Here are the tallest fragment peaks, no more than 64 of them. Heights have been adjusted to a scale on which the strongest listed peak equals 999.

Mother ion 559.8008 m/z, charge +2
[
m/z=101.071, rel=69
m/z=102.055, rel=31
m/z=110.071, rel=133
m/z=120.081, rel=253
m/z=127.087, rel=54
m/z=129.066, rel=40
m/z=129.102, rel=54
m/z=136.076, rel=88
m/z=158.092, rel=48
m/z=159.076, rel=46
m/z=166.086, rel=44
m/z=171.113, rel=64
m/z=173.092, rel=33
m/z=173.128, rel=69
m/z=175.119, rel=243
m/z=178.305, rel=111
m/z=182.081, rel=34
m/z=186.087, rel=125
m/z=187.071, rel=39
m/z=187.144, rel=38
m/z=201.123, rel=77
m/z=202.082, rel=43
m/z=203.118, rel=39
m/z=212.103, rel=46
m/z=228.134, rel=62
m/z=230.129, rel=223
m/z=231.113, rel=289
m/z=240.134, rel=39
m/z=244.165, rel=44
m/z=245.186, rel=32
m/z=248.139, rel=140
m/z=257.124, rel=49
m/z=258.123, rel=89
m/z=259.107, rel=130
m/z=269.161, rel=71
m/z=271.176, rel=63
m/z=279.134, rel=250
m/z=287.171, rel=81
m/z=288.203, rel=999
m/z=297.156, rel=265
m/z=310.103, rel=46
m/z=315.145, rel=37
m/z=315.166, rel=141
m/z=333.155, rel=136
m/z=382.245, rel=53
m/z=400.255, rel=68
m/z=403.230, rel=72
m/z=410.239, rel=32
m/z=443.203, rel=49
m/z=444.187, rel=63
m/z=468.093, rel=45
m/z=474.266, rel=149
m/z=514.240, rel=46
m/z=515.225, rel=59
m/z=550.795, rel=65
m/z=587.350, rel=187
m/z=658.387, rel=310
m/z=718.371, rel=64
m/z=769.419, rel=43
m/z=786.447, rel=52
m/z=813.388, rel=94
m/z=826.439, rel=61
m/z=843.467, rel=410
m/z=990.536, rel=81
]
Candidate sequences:
- QFGQALADLR: 0.99
Mods: none
Chemical formula: C49H79N15O15
Precursor error: -0.9 ppm
Backbone bonds with an ion: 9 of 9
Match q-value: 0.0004
Protein: Talin-2 (O3P69_000954, A0AAW0UWY4)
Residues: 1042-1051
Organism: Scylla paramamosain
Neutral mass: 1117.587 Da
Order not shown by the fragments: none
Fragment matches: 101.07 a1 | 120.08 imm F | 158.09 y1-NH3 | 159.08 internal AD-CO | 175.12 y1 | 186.09 internal GQ | 187.07 internal AD | 248.14 a2 | 257.12 internal GQA | 258.12 b2-H2O | 259.11 b2-NH3 | 271.18 y2-NH3 | 288.20 y2 | 315.15 b3-H2O | 333.16 b3 | 403.23 y3 | 443.20 b4-H2O | 444.19 b4-NH3 | 474.27 y4 | 514.24 b5-H2O | 515.23 b5-NH3 | 550.80 p-H2O++ | 587.35 y5 | 658.39 y6 | 769.42 y7-NH3 | 786.45 y7 | 813.39 b8-H2O | 826.44 y8-NH3 | 843.47 y8 | 990.54 y9

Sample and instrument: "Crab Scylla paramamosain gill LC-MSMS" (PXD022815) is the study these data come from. Sample species: Scylla paramamosain. Label-free proteomics of mud crab gills to study responses to low (5 ppt) and high (33 ppt) salinity compared with 25 ppt control, after 6 hours and 10 days of exposure. Three individuals per group were sampled. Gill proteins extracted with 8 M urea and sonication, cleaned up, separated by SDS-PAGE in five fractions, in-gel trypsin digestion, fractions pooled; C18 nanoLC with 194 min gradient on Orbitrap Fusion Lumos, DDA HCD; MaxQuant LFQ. Peptides were generated by digestion with trypsin. Instrument = Orbitrap Fusion Lumos; fragmentation = HCD.